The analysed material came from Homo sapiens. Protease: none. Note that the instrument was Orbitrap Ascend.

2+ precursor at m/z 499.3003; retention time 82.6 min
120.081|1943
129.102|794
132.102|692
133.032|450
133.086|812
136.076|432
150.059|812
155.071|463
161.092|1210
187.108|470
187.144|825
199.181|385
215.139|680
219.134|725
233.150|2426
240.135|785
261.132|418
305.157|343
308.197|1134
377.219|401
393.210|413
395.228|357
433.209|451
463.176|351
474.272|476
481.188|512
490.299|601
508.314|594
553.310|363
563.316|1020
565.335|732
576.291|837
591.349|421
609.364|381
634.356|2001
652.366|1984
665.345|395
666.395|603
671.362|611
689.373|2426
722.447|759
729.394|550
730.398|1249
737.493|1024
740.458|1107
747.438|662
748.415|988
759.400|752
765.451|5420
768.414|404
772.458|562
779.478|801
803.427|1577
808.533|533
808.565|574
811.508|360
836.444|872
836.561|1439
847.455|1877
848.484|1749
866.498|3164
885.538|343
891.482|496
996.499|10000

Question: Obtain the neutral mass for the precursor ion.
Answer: It is 996.586 Da, since (m/z − 1.00728) × 2 gives that value.

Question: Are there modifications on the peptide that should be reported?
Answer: None to report.

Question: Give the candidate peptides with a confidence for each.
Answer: KEPPLSLTI
Confidence in the match: 99%

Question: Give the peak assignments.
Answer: 132.102 y1+, 215.139 y2-H2O+, 233.150 y2+, 240.135 b2-H2O+, 308.197 internal-PPL, 395.228 internal-PPLS, 490.299 prec-H2O++, 508.314 internal-PPLSL, 565.335 b5+, 609.364 internal-PPLSLT, 634.356 b6-H2O+, 652.366 b6+, 722.447 y7-H2O+, 740.458 y7+, 747.438 b7-H2O+, 765.451 b7+, 848.484 b8-H2O+, 866.498 b8+

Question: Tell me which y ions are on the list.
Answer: y1, y2 and y7.

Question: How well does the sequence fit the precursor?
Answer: The computed m/z is 499.3001; the error is therefore +0.5 ppm.

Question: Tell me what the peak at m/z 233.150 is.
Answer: The ion observed at m/z 233.150 is y2+. It represents the last 2 residues (TI), charge 1+.